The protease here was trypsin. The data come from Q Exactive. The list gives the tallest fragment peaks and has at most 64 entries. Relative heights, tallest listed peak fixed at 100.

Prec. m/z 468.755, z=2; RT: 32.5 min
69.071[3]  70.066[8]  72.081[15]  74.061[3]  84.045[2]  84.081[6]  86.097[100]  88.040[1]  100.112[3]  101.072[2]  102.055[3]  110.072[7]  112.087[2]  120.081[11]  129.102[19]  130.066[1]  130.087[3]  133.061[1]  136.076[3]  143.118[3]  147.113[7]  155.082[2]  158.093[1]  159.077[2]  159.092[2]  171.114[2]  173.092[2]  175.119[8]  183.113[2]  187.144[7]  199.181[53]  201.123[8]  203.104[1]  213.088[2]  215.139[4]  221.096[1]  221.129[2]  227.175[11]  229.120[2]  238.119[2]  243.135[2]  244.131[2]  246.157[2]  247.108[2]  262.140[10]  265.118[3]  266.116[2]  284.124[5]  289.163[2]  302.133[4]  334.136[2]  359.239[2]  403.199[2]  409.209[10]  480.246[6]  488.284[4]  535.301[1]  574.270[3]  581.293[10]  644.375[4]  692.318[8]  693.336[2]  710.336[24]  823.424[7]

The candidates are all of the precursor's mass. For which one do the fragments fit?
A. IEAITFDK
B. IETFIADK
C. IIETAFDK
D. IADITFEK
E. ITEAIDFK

C; IIETAFDK. Matches among the b and y ions: 5 for A, 4 for B, 8 for C, 2 for D and 4 for E.

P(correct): 99%
Peaks accounted for: 74.061: Imm-T, 84.045: Imm-E-18, 84.081: Imm-K-17, 86.097: Imm-L/I, 88.040: Imm-D, 102.055: Imm-E, 120.081: Imm-F, 129.102: y1-18, 130.087: y1-17, 147.113: y1, 155.082: int(TA-18), 173.092: int(TA), 199.181: a2, 215.139: int(IE-28), 227.175: b2, 243.135: int(IE), 244.131: y2-18, 262.140: y2, 284.124: int(ETA-18), 302.133: int(ETA), 409.209: y3, 480.246: y4, 581.293: y5, 710.336: y6, 823.424: y7